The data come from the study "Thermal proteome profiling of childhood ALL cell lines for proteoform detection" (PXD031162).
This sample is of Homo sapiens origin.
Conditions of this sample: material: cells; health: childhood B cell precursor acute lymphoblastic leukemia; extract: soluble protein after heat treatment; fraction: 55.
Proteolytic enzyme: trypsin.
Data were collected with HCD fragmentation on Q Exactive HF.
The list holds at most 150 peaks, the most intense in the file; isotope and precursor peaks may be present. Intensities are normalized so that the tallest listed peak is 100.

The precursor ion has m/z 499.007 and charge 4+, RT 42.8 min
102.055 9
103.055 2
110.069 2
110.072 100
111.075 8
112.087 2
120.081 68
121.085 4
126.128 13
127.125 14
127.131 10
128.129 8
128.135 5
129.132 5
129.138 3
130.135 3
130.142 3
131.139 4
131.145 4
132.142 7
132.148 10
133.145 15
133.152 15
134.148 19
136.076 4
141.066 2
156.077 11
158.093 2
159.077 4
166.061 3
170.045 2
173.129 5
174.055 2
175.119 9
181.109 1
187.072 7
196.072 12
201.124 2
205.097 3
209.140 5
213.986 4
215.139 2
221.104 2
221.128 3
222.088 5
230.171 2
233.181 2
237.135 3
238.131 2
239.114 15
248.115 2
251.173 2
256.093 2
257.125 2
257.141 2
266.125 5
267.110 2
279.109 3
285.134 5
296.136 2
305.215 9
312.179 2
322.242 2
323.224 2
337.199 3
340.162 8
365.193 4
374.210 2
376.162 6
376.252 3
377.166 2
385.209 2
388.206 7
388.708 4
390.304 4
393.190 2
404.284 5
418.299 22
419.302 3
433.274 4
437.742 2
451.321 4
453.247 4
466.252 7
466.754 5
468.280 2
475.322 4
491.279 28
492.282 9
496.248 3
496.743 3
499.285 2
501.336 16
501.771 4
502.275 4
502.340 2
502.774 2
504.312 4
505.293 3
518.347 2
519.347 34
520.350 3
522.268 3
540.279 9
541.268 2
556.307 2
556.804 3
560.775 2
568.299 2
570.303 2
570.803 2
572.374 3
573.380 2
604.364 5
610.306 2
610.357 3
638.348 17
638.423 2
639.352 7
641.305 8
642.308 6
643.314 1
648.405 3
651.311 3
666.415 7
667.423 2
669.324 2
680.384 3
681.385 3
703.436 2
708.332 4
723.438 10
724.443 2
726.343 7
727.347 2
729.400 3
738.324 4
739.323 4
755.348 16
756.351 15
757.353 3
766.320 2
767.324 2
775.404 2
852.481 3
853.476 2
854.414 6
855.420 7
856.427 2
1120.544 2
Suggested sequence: [TMTpro]-ADFHVGAHVNTFW[Dioxidation]R (fairly high, 90%)
Elemental formula: C85[13C]7H130N24[15N]2O24 | Taxon: Homo sapiens | Neutral mass: 1991.999 Da
Peak labels: 110.07 = Imm-H, 111.08 = Imm-H isotope, 112.09 = Imm-R-NH3, 120.08 = Imm-F, 121.09 = Imm-F isotope, 126.13 = reporter ion, 127.13 = reporter ion, 127.13 = reporter ion, 128.13 = reporter ion, 128.14 = reporter ion, 129.13 = reporter ion, 129.14 = reporter ion, 130.14 = reporter ion, 130.14 = reporter ion, 131.14 = reporter ion, 131.15 = reporter ion, 132.14 = reporter ion, 132.15 = reporter ion, 133.15 = reporter ion, 133.15 = reporter ion, 134.15 = reporter ion, 158.09 = y1-NH3, 175.12 = y1, 209.14 = internal HV-CO, 237.14 = internal HV, 257.14 = internal FH-CO, 266.13 = internal GAH, 285.13 = internal FH, 305.22 = whole tag, 365.19 = internal HVGA, 376.16 = y2-NH3, 376.25 = b1, 377.17 = y2-NH3 isotope, 388.21 = b4++, 388.71 = b4++ isotope, 393.19 = y2, 437.74 = b5++, 466.25 = b6++, 466.75 = b6++ isotope, 491.28 = b2, 492.28 = b2 isotope, 501.77 = b7++, 502.28 = b7++ isotope, 502.77 = b7++ 2nd isotope, 570.30 = b8++, 570.80 = b8++ isotope, 610.36 = a3, 638.35 = b3, 639.35 = b3 isotope, 641.31 = y4, 642.31 = y4 isotope, 643.31 = y4 2nd isotope, 669.32 = y11-H2O++, 738.32 = y5-NH3, 755.35 = y5, 756.35 = y5 isotope, 757.35 = y5 2nd isotope, 775.40 = b4, 854.41 = y6, 855.42 = y6 isotope, 856.43 = y6 2nd isotope